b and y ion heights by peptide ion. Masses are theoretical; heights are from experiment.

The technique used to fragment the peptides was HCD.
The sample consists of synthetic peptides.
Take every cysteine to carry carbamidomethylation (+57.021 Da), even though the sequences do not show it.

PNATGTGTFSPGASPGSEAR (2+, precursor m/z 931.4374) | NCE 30
1764.815	0.01 <y19>
1687.756	0.01 <b19>
1650.772	0.07 <y18>
1579.735	0.14 <y17>
1478.687	0.28 <y16>
1421.666	0.13 <y15>
1320.618	0.30 <y14>
1263.596	0.14 <y13>
1246.570	0.04 <b14>
1162.549	0.26 <y12>
1159.538	0.02 <b13>
1088.501	0.01 <b12>
1015.480	0.49 <y11>
934.427	0.07 <b10>
928.448	1.00 <y10>
882.911	0.01 <y19²⁺>
847.394	0.03 <b9>
831.396	0.07 <y9>
825.890	0.02 <y18²⁺>
790.371	0.02 <y17²⁺>
774.374	0.05 <y8>
703.337	0.21 <y7>
700.326	0.05 <b8>
616.305	0.39 <y6>
599.278	0.05 <b7>
542.257	0.05 <b6>
519.252	0.03 <y5>
508.244	0.02 <y11²⁺>
464.728	0.02 <y10²⁺>
462.231	0.02 <y4>
441.209	0.05 <b5>
384.188	0.15 <b4>
375.199	0.02 <y3>
283.140	0.30 <b3>
246.156	0.09 <y2>
212.103	0.32 <b2>
175.119	0.05 <y1>

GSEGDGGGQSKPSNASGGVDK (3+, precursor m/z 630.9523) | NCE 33
1146.575	0.05 <y12>
931.448	0.74 <y10>
873.898	0.21 <y19²⁺>
834.395	0.06 <y9>
809.377	1.00 <y18²⁺>
780.866	0.30 <y17²⁺>
747.363	0.05 <y8>
723.353	0.73 <y16²⁺>
694.842	0.20 <y15²⁺>
666.331	0.20 <y14²⁺>
633.320	0.06 <y7>
573.791	0.07 <y12²⁺>
562.283	0.19 <y6>
480.704	0.04 <b11²⁺>
475.251	0.08 <y5>
466.228	0.16 <y10²⁺>
361.208	0.04 <y3>
274.103	0.08 <b3>
262.140	0.10 <y2>
147.113	0.07 <y1>
145.061	0.19 <b2>

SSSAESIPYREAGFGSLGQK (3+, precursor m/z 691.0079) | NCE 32
1409.717	0.08 <y13>
1078.516	0.05 <b10>
992.492	0.03 <y19²⁺>
948.976	0.21 <y18²⁺>
905.460	0.16 <y17²⁺>
869.942	0.31 <y16²⁺>
864.457	0.03 <y9>
805.420	0.34 <y15²⁺>
793.420	0.06 <y8>
761.904	0.13 <y14²⁺>
705.362	1.00 <y13²⁺>
656.836	0.05 <y12²⁺>
589.330	0.05 <y6>
445.277	0.02 <y4>
333.140	0.02 <b4>
332.193	0.10 <y3>
275.171	0.04 <y2>
262.103	0.03 <b3>
175.071	0.12 <b2>
147.113	0.15 <y1>

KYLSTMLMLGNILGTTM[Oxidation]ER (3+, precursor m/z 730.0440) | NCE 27
1365.727	0.11 <b12>
1252.643	0.40 <b11>
1220.630	0.07 <y11>
1138.600	0.15 <b10>
1107.546	0.10 <y10>
1081.578	0.14 <b9>
968.494	0.28 <b8>
936.482	0.12 <y8>
892.441	0.07 <y16²⁺>
837.454	0.18 <b7>
823.398	0.79 <y7>
724.370	0.33 <b6>
710.314	1.00 <y6>
683.367	0.29 <b12²⁺>
653.292	0.15 <y5>
626.825	0.14 <b11²⁺>
552.245	0.09 <y4>
175.119	0.09 <y1>

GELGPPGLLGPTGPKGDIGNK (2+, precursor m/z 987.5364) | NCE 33
1674.917	0.05 <y18>
1656.896	0.02 <b18>
1617.896	0.08 <y17>
1543.812	0.04 <b17>
1520.843	0.36 <y16>
1428.785	0.02 <b16>
1423.790	0.13 <y15>
1366.769	0.08 <y14>
1253.685	0.44 <y13>
1140.601	0.80 <y12>
1089.594	0.02 <b12>
1083.579	0.30 <y11>
986.527	0.05 <y10>
894.504	0.09 <y19²⁺>
891.493	0.03 <b10>
885.479	0.19 <y9>
837.962	0.23 <y18²⁺>
834.472	0.10 <b9>
828.951	0.04 <b18²⁺>
828.457	0.16 <y8>
809.452	1.00 <y17²⁺>
760.925	0.16 <y16²⁺>
721.388	0.15 <b8>
712.399	0.03 <y15²⁺>
627.346	0.04 <y13²⁺>
608.304	0.07 <b7>
603.310	0.17 <y6>
570.804	0.03 <y12²⁺>
551.282	0.07 <b6>
546.288	0.05 <y5>
454.230	0.07 <b5>
431.261	0.36 <y4>
357.177	0.10 <b4>
318.177	0.25 <y3>
300.155	0.06 <b3>
261.156	0.11 <y2>
187.071	0.13 <b2>
147.113	0.06 <y1>

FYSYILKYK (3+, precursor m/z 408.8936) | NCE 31
914.535	0.40 <y7>
827.503	0.40 <y6>
664.439	0.84 <y5>
561.234	0.21 <b4>
551.355	1.00 <y4>
539.303	0.21 <y8²⁺>
457.771	0.41 <y7²⁺>
438.271	0.47 <y3>
414.255	0.25 <y6²⁺>
398.171	0.14 <b3>
332.723	0.04 <y5²⁺>
311.139	0.13 <b2>
310.176	0.62 <y2>
276.181	0.06 <y4²⁺>
147.113	0.38 <y1>

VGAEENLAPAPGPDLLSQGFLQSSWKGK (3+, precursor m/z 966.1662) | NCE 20
1578.864	0.01 <y14>
1352.696	0.01 <y12>
1270.661	0.03 <y24²⁺>
1265.664	0.01 <y11>
1206.140	0.06 <y23²⁺>
1149.118	0.07 <y22²⁺>
1137.605	0.01 <y10>
1092.576	0.42 <y21²⁺>
1080.584	0.01 <y9>
1057.057	1.00 <y20²⁺>
1008.531	0.03 <y19²⁺>
973.013	0.20 <y18²⁺>
952.473	0.05 <b10>
933.515	0.01 <y8>
924.486	0.01 <y17²⁺>
895.975	0.01 <y16²⁺>
881.436	0.01 <b9>
820.431	0.01 <y7>
784.384	0.26 <b8>
733.394	0.01 <y13²⁺>
713.346	0.11 <b7>
692.373	0.01 <y6>
676.852	0.01 <y12²⁺>
633.336	0.01 <y11²⁺>
600.262	0.03 <b6>
569.306	0.01 <y10²⁺>
518.309	0.01 <y4>
486.219	0.04 <b5>
357.177	0.04 <b4>
332.229	0.01 <y3>
228.134	0.02 <b3>
204.134	0.01 <y2>
157.097	0.01 <b2>
147.113	0.01 <y1>

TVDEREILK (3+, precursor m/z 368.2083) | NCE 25
902.494	0.01 <y7>
843.421	0.01 <b7>
787.467	0.01 <y6>
730.337	0.01 <b6>
658.425	0.01 <y5>
601.294	0.01 <b5>
502.324	0.01 <y4>
501.285	0.34 <y8²⁺>
451.751	1.00 <y7²⁺>
422.214	0.01 <b7²⁺>
394.237	0.32 <y6²⁺>
373.281	0.01 <y3>
365.672	0.01 <b6²⁺>
329.716	0.02 <y5²⁺>
316.150	0.01 <b3>
260.197	0.05 <y2>
201.123	0.08 <b2>
147.113	0.15 <y1>

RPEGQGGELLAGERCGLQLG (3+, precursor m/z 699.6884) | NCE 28
1173.604	0.04 <y11>
1108.575	0.03 <b11>
1060.520	0.16 <y10>
1037.537	0.08 <b10>
989.483	0.19 <y9>
954.971	1.00 <b18²⁺>
932.462	0.11 <y8>
924.453	0.37 <b9>
890.942	0.45 <b17²⁺>
811.369	0.34 <b8>
805.889	0.04 <b15²⁺>
803.419	0.06 <y7>
725.873	0.15 <b14²⁺>
682.327	0.12 <b7>
647.318	0.03 <y6>
625.305	0.02 <b6>
568.284	0.05 <b5>
554.791	0.11 <b11²⁺>
519.272	0.17 <b10²⁺>
462.730	0.16 <b9²⁺>
406.188	0.10 <b8²⁺>
383.204	0.03 <b3>
317.182	0.05 <y3>
313.156	0.02 <b6²⁺>
254.161	0.03 <b2>
189.123	0.22 <y2>

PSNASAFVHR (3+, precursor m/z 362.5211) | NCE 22
787.421	0.13 <y7>
716.384	0.30 <y6>
675.310	0.19 <b7>
629.352	0.31 <y5>
558.315	0.58 <y4>
528.241	0.36 <b6>
494.752	0.68 <y9²⁺>
457.204	0.17 <b5>
456.222	0.03 <b9²⁺>
451.236	0.24 <y8²⁺>
411.246	1.00 <y3>
394.214	0.17 <y7²⁺>
370.172	0.27 <b4>
358.696	0.08 <y6²⁺>
315.180	0.13 <y5²⁺>
312.178	0.91 <y2>
299.135	0.09 <b3>
279.661	0.47 <y4²⁺>
206.127	0.21 <y3²⁺>
185.092	0.14 <b2>
175.119	0.23 <y1>
156.593	0.12 <y2²⁺>

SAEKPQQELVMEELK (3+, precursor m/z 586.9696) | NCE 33
1343.688	0.22 <y11>
1118.576	0.11 <y9>
1011.511	0.19 <b9>
990.518	0.20 <y8>
898.427	0.40 <b8>
861.475	0.46 <y7>
836.435	0.11 <y14²⁺>
800.916	0.16 <y13²⁺>
769.384	0.13 <b7>
748.391	0.94 <y6>
736.395	0.18 <y12²⁺>
672.347	0.46 <y11²⁺>
649.323	1.00 <y5>
641.325	0.23 <b6>
518.282	0.28 <y4>
513.267	0.07 <b5>
506.259	0.04 <b9²⁺>
449.717	0.15 <b8²⁺>
389.239	0.12 <y3>
385.196	0.14 <b7²⁺>
374.699	0.04 <y6²⁺>
321.166	0.05 <b6²⁺>
288.119	0.11 <b3>
260.197	0.37 <y2>
159.076	0.74 <b2>
147.113	0.39 <y1>

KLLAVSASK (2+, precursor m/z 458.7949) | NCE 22
788.488	0.81 <y8>
770.477	0.11 <b8>
683.445	0.06 <b7>
675.404	1.00 <y7>
612.408	0.02 <b6>
562.320	0.34 <y6>
525.376	0.08 <b5>
491.282	0.14 <y5>
426.307	0.05 <b4>
394.747	0.01 <y8²⁺>
392.214	0.15 <y4>
355.270	0.09 <b3>
338.205	0.01 <y7²⁺>
305.182	0.03 <y3>
242.186	0.19 <b2>
234.145	0.09 <y2>
147.113	0.10 <y1>